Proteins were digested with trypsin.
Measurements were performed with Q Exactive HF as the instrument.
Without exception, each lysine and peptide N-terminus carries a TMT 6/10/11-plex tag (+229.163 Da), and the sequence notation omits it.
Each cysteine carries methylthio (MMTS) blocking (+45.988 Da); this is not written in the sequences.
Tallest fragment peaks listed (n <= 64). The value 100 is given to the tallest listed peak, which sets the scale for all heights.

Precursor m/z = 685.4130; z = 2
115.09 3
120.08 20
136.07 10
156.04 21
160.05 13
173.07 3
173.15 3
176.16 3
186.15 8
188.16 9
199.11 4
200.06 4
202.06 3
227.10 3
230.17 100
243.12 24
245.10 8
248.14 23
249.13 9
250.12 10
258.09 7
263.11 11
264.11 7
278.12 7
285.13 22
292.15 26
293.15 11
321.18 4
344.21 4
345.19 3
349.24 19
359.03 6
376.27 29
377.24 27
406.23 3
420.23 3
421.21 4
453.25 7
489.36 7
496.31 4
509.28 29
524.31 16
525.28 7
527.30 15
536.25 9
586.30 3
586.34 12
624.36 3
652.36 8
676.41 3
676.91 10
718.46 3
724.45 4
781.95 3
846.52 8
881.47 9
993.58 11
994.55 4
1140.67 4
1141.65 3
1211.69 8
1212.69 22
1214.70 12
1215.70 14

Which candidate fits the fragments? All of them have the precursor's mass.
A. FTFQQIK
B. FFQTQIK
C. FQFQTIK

Answer: B

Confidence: 99%
Peak annotations: 120.08 imm F; 230.17 tag ion; 349.24 a1; 376.27 y1; 377.24 b1; 489.36 y2; 496.31 a2; 524.31 b2; 624.36 a3; 652.36 b3; 676.41 parent-H2O^2; 718.46 y4; 846.52 y5; 881.47 b5; 993.58 y6; 994.55 b6